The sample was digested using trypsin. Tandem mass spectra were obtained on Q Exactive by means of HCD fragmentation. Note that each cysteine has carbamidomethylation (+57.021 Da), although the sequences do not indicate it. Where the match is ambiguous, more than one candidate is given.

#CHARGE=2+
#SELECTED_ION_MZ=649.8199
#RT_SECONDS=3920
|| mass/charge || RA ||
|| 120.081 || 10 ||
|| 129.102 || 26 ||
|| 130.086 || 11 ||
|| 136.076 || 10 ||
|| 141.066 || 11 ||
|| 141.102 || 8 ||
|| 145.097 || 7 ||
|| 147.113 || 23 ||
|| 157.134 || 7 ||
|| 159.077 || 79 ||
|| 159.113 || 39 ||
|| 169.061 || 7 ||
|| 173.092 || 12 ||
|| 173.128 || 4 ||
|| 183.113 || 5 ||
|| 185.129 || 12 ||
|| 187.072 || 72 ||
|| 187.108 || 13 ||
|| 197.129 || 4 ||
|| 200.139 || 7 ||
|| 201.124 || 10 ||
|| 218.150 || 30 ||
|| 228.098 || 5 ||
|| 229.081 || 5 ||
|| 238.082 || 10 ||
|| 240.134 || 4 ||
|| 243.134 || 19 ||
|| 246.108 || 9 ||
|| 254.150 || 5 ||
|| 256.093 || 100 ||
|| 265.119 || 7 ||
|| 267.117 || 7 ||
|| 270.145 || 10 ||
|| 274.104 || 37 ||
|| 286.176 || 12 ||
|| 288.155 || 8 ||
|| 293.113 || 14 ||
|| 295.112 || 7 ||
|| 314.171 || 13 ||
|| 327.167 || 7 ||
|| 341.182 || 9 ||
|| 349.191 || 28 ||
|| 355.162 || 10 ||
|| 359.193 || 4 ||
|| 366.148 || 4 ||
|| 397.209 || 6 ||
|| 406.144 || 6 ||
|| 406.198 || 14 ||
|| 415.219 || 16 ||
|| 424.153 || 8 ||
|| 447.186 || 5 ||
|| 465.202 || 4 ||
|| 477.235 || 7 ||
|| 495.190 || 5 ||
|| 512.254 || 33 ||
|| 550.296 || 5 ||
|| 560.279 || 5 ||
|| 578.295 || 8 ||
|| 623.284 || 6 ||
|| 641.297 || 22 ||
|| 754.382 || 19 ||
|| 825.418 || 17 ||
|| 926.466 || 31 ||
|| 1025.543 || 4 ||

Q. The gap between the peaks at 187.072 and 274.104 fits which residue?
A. Taking the difference yields 87.032, in agreement with serine (S), residue mass 87.032.

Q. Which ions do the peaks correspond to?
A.
y1 +K 147.113
y2 +A 218.150
y3 +M 349.191
y4 +Y 512.254
y5 +E 641.297
y6 +I 754.382
y7 +A 825.418
y8 +T 926.466
y9 +V 1025.543
b2 +DA 187.072
b3 +S 274.104
y1-H2O 129.102
y1-NH3 130.086
y2-H2O 200.139
y2-NH3 201.124
y5-H2O 623.284
b2-H2O 169.061
b3-H2O 256.093
b4-H2O 355.162
a2 159.077
a3 246.108
internal-TA-CO 145.097
internal-AI-CO 157.134
internal-SV-CO 159.113
internal-TA 173.092
internal-AI 185.129
internal-SV 187.108
internal-IE 243.134
internal-EY-CO 265.119
internal-YM-CO 267.117
internal-SVT-H2O 270.145
internal-TAI 286.176
internal-SVT 288.155
internal-EY 293.113
internal-YM 295.112
internal-AIE 314.171
internal-ASVT 359.193
internal-YMA 366.148
internal-EYM-H2O 406.144
internal-IEY 406.198
internal-TAIE 415.219
internal-EYM 424.153
internal-AIEY 477.235
internal-EYMA 495.190
imm. Y 136.076

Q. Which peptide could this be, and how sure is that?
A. DASVTAIEYMAK, 99%

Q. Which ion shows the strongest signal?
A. You are looking at b3-H2O at m/z 256.093, which corresponds to the first 3 residues (DAS), charge 1+ after loss of water.

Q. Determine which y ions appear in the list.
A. y1, y2, y3, y4, y5, y6, y7, y8 and y9.

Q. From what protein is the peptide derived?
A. Na(+)-translocating NADH-quinone reductase, C subunit (nqrC, Q73PG3), residues 171 to 182.